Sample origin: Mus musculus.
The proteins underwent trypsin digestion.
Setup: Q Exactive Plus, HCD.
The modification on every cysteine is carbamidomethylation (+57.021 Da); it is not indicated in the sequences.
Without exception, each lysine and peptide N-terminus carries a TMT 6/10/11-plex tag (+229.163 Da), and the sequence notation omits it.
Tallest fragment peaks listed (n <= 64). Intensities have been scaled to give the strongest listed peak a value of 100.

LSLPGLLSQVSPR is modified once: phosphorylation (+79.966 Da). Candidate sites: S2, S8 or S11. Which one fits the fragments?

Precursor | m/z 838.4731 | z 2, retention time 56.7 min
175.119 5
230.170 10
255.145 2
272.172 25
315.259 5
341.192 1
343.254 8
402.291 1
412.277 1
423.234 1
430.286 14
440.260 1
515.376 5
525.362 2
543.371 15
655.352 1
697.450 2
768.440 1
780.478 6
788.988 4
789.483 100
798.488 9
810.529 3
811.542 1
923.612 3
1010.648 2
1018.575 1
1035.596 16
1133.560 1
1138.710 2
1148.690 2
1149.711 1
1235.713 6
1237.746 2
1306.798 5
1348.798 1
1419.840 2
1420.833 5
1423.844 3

Site = S11; peptide = LSLPGLLSQVS(+79.97)PR. Checked against b8 at 1010.648 and b9 at 1138.710: S11 fits, no fit for S8. S11 accounts for b2 at 430.286, b3 at 543.371 and b6 at 810.529, which S2 cannot do.

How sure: 99%
Marked peaks:
y1	175.119
y2	272.172
b1	343.254
b2	430.286
b3	543.371
b5	697.450
b6	810.529
b7	923.612
b8	1010.648
b9	1138.710
y2-NH3	255.145
y3-H3PO4	341.192
y4-H3PO4	440.260
y6-H3PO4	655.352
y7-H3PO4	768.440
y10-H3PO4	1035.596
y12-H3PO4	1235.713
b2-H2O	412.277
b3-H2O	525.362
b11-H3PO4	1306.798
a1	315.259
a2	402.291
a3	515.376
precursor-H3PO4^2+	789.483
whole tag	230.170